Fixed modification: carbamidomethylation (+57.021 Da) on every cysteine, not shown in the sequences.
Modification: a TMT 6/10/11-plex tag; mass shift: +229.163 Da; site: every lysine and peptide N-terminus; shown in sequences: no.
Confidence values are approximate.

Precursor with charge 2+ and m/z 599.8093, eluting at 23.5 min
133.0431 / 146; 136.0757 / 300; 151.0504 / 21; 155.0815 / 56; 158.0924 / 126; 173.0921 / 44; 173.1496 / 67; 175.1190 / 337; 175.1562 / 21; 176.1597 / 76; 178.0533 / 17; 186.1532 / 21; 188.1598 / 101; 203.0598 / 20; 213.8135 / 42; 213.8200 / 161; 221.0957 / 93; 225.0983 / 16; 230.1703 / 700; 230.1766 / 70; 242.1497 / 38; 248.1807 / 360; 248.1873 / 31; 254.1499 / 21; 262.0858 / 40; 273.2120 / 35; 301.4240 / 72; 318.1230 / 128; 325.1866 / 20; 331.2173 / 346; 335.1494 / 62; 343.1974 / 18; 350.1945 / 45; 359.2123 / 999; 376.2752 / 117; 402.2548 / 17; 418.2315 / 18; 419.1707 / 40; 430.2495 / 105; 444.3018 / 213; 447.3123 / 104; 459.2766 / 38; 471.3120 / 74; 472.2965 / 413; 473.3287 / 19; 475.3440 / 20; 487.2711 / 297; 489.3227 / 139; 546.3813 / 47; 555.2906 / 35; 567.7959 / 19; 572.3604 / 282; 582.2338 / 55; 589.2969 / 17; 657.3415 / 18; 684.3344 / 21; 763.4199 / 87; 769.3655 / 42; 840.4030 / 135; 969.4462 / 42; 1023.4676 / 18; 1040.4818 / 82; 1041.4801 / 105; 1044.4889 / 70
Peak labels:
175.1190  y1 +R
335.1494  y2 +C
769.3655  y6
840.4030  y7 +A
359.2123  b1 +E
430.2495  b2 +A
487.2711  b3 +G
763.4199  b5 +IY
158.0924  y1-NH3
318.1230  y2-NH3
419.1707  y3-NH3
582.2338  y4-NH3
331.2173  a1
402.2548  a2
459.2766  a3
242.1497  int(AGI)
262.0858  int(TC)
133.0431  C(cam) immonium
136.0757  Y immonium
230.1703  cleaved tag
Peptide call: EAGIYTCR, secure, 98%
Modified residues: only the fixed ones
Formula: C48[13C]4H84N13[15N]O16S
Theoretical neutral mass: 1197.6015 Da
Precursor error: +2.1 ppm
Bonds covered: 6 of 7
Protein: Immunoglobulin superfamily containing leucine-rich repeat protein 2 (Islr2, Q5RKR3)
Protein positions: 350-357
Organism: Mus musculus
Order not shown by the fragments: I4-Y5

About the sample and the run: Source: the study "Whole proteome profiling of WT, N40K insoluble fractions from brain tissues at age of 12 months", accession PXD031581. Sample organism: Mus musculus. Proteins were proteolysed with trypsin. MS/MS on Q Exactive HF, fragmentation by HCD.